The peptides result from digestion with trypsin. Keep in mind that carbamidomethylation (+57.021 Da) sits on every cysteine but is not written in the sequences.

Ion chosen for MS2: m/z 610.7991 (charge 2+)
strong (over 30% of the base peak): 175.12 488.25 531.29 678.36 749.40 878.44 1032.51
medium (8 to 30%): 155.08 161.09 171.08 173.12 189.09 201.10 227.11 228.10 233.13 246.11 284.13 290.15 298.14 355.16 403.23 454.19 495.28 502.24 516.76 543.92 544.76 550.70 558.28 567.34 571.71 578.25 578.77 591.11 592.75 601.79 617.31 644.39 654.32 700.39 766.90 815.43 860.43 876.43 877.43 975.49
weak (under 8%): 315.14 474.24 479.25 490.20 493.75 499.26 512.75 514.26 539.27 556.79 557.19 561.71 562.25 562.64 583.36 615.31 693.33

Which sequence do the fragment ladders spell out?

At charge 2+, a precursor m/z of 610.7991 gives a neutral mass of 1219.584 Da.

y series read C-terminus first; origin at water plus a proton (19.018):
y1 175.12: +156.10 = R
y2 290.15: +115.03 = D
y3 403.23: +113.08 = L/I
y4 531.29: +128.06 = Q
y5 678.36: +147.07 = F
y6 749.40: +71.04 = A
y7 878.44: +129.04 = E
y8 975.49: +97.05 = P
y9 1032.51: +57.02 = G
Last y ion to MH+: 188.08 = maybe G + M, or S + T; order not shown

b series | from N-terminus | start H+ (1.007):
b2 189.09: +188.08 = maybe S + T; order not shown
b3 246.11: +57.02 = G

These steps get as far as (188.08 Da)GPEAFQLDR, leaving the gaps open. Leu and Ile weigh the same, so both are written L.

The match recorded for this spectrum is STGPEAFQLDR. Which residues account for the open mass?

ST accounts for the 188.08 gap (calc. 188.080).
Peptide mass: 1219.583 Da (calculated).

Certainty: 99%
Assignments: 175.12 (y1 +R) | 290.15 (y2 +D) | 403.23 (y3 +L) | 531.29 (y4 +Q) | 678.36 (y5 +F) | 749.40 (y6 +A) | 878.44 (y7 +E) | 975.49 (y8 +P) | 488.25 (y8^2+) | 1032.51 (y9 +G) | 516.76 (y9^2+) | 189.09 (b2 +ST) | 246.11 (b3 +G) | 514.26 (y4-NH3) | 860.43 (y7-H2O) | 558.28 (y10-H2O^2+) | 228.10 (b3-H2O) | 454.19 (b5-H2O) | 161.09 (a2) | 601.79 (precursor-H2O^2+) | 155.08 (int GP) | 284.13 (int GPE) | 298.14 (int PEA) | 355.16 (int GPEA)